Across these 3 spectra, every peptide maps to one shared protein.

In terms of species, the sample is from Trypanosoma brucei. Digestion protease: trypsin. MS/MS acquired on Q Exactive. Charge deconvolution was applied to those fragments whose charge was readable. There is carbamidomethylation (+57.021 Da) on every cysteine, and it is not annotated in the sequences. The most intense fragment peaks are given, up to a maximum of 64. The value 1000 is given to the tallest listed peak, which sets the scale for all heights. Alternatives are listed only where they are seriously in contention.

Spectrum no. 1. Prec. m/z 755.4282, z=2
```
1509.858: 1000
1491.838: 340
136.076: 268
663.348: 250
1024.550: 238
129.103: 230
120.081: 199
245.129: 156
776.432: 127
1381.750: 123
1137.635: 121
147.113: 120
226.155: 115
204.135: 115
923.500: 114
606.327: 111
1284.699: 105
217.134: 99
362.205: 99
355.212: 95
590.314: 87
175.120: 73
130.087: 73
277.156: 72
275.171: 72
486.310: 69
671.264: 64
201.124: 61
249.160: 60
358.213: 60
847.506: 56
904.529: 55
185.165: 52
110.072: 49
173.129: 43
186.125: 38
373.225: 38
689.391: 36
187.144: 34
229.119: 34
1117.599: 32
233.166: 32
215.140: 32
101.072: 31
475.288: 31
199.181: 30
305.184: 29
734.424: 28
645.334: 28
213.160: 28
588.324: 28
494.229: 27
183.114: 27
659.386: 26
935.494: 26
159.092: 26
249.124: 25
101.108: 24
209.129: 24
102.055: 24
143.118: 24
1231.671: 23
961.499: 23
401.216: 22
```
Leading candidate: KPFITFLGPFSAGK (confidence 99%)
What each peak is:
101.108 → a1+
120.081 → imm F
129.103 → y1-H2O+
130.087 → y1-NH3+
147.113 → y1+
186.125 → y2-H2O+
187.144 → IT-CO internal
204.135 → y2+
209.129 → b2-NH3+
215.140 → IT internal
217.134 → PF-CO internal
226.155 → b2+
245.129 → PF internal
249.124 → TF internal
275.171 → y3+
355.212 → b3-H2O+
358.213 → PFI internal
362.205 → y4+
373.225 → b3+
486.310 → b4+
606.327 → y6+
645.334 → y7-H2O+
663.348 → y7+
734.424 → b6+
776.432 → y8+
847.506 → b7+
904.529 → b8+
923.500 → y9+
1024.550 → y10+
1137.635 → y11+
1284.699 → y12+
1381.750 → y13+
1509.858 → parent+

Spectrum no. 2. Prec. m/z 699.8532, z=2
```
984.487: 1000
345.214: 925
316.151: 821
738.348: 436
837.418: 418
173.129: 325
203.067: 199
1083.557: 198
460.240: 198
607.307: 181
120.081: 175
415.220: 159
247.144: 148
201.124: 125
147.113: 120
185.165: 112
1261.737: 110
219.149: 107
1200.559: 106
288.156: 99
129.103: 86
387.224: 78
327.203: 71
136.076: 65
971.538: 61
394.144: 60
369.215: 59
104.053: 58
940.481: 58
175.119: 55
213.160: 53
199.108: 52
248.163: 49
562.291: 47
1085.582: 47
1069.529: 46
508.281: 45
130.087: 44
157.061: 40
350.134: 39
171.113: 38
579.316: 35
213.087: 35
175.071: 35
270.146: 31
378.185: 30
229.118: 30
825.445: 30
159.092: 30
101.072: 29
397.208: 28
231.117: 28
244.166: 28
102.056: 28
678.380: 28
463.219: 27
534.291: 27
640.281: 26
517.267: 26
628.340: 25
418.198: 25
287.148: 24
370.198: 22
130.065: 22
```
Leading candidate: SDLVFVMFDPTK (confidence 99%)
What each peak is:
104.053 → imm M
120.081 → imm F
129.103 → y1-H2O+
130.087 → y1-NH3+
147.113 → y1+
171.113 → PT-CO internal
175.071 → a2+
185.165 → LV-CO internal
199.108 → PT internal
201.124 → DL-CO internal
203.067 → b2+
213.087 → DP internal
213.160 → LV internal
219.149 → VF-CO internal
229.118 → DL internal
231.117 → VM internal
247.144 → VF internal
248.163 → y2+
288.156 → a3+
316.151 → b3+
327.203 → y3-H2O+
345.214 → y3+
378.185 → FVM internal
387.224 → a4+
394.144 → MFD internal
397.208 → b4-H2O+
415.220 → b4+
460.240 → y4+
534.291 → a5+
562.291 → b5+
607.307 → y5+
738.348 → y6+
837.418 → y7+
984.487 → y8+
1083.557 → y9+

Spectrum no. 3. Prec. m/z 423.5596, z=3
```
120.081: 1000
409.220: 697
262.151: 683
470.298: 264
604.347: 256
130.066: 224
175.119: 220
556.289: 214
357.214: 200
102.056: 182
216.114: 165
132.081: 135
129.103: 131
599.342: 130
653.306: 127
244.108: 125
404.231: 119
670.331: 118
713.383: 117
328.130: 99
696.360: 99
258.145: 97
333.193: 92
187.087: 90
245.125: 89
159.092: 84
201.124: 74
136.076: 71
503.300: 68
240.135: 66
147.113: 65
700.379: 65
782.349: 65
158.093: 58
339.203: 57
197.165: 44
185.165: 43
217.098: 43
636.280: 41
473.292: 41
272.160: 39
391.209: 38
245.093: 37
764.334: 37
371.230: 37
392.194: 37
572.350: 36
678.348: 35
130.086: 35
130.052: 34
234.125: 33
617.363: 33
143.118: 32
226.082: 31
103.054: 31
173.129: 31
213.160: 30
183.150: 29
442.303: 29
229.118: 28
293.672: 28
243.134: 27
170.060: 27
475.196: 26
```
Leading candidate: KEVLENFFSR (confidence 99%)
What each peak is:
102.056 → imm E
120.081 → imm F
158.093 → y1-NH3+
175.119 → y1+
185.165 → VL-CO internal
201.124 → EV-CO internal
213.160 → VL internal
229.118 → EV internal
240.135 → b2-H2O+
243.134 → LE internal
245.125 → y2-NH3+
258.145 → b2+
262.151 → y2+
339.203 → b3-H2O+
357.214 → b3+
391.209 → y3-H2O+
392.194 → y3-NH3+
409.220 → y3+
442.303 → a4+
470.298 → b4+
556.289 → y4+
599.342 → b5+
653.306 → y5-NH3+
670.331 → y5+
696.360 → b6-NH3+
713.383 → b6+
782.349 → y6-NH3+

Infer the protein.
Sarcoplasmic reticulum glycoprotein, putative (Tb04.1H19.730, Q584E9).

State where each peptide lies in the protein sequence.
KPFITFLGPFSAGK (64-77), SDLVFVMFDPTK (186-197), KEVLENFFSR (362-371).

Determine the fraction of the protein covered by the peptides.
That is 36 of 624 residues, so 6%.